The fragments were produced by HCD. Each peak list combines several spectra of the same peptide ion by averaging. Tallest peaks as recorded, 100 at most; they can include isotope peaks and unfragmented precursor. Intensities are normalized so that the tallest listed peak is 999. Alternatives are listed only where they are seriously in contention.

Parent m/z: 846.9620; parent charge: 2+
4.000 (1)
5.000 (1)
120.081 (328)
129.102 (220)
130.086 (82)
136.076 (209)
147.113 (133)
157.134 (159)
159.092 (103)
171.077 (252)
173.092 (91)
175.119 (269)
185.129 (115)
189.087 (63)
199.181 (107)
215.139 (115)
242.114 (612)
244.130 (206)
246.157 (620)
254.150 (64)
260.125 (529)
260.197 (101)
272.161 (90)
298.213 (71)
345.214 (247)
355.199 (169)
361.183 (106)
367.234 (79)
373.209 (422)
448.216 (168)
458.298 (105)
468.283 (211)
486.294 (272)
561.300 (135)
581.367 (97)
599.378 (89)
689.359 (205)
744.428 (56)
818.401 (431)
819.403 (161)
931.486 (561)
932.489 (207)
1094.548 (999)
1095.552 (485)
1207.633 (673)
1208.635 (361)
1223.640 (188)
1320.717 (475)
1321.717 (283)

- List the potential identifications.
  1. TSAILLYLEQLSDAR | firm

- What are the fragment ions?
  136.076 -> imm. Y; 157.134 -> int(AI-CO); 171.077 -> b2-H2O; 175.119 -> y1; 185.129 -> int(AI); 189.087 -> b2; 242.114 -> b3-H2O; 246.157 -> y2; 254.150 -> int(SAI-H2O); 260.125 -> b3; 272.161 -> int(SAI); 298.213 -> int(AIL); 345.214 -> a4; 355.199 -> b4-H2O; 361.183 -> y3; 373.209 -> b4; 448.216 -> y4; 458.298 -> a5; 468.283 -> b5-H2O; 486.294 -> b5; 561.300 -> y5; 581.367 -> b6-H2O; 599.378 -> b6; 689.359 -> y6; 744.428 -> b7-H2O; 818.401 -> y7; 819.403 -> y7 13C; 931.486 -> y8; 932.489 -> y8 13C; 1094.548 -> y9; 1095.552 -> y9 13C; 1207.633 -> y10; 1208.635 -> y10 13C; 1320.717 -> y11; 1321.717 -> y11 13C

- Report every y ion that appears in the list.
  y1, y2, y3, y4, y5, y6, y7, y8, y9, y10 and y11.

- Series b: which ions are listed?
  b2, b3, b4, b5 and b6.